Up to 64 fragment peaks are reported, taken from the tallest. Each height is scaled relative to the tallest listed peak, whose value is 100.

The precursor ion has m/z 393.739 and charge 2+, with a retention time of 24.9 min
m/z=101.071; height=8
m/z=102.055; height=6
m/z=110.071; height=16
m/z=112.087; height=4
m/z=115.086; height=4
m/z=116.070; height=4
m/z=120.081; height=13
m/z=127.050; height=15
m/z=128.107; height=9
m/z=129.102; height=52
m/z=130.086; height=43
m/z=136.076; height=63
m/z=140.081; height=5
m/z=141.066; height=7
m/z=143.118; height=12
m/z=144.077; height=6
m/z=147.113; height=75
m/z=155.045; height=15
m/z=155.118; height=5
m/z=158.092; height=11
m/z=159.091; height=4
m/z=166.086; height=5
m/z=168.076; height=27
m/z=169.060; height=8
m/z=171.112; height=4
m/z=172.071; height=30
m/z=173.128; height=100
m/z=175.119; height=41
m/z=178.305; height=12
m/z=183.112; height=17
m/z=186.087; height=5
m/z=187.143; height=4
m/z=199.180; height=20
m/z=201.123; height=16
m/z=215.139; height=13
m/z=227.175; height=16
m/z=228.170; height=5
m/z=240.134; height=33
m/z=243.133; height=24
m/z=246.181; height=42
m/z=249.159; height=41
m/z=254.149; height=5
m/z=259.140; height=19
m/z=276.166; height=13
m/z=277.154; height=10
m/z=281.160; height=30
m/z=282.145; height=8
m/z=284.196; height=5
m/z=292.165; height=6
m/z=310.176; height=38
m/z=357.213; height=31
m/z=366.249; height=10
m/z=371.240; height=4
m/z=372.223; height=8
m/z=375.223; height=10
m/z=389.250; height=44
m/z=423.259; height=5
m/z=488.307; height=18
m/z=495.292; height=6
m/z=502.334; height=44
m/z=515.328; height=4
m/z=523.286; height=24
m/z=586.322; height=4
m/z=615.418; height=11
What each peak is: {"y1 +K": 147.113, "y2 +V": 246.181, "y3 +E": 375.223, "y4 +L": 488.307, "b2 +QG": 186.087, "y1-H2O": 129.102, "y1-NH3": 130.086, "y2-H2O": 228.170, "y3-H2O": 357.213, "b2-H2O": 168.076, "b2-NH3": 169.060, "b3-H2O": 281.160, "b3-NH3": 282.145, "b5-H2O": 523.286, "a1": 101.071, "a2": 158.092, "internal GLL": 284.196, "imm(E)": 102.055}
Peptide call: QGLLEVK [99%]
Modifications: none; Calculated monoisotopic mass: 785.4647 Da; Intensity explained: 34%; Bond coverage: 5 of 6; From protein: 40S ribosomal protein S24 (O3P69_011392, A0AAW0T5H8); Residues: 98-104; Taxon: Scylla paramamosain; Measured neutral mass: 785.463 Da

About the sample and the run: The biological material was derived from Scylla paramamosain. Digestion enzyme: trypsin. Tandem mass spectra were obtained on Orbitrap Fusion Lumos by means of HCD fragmentation.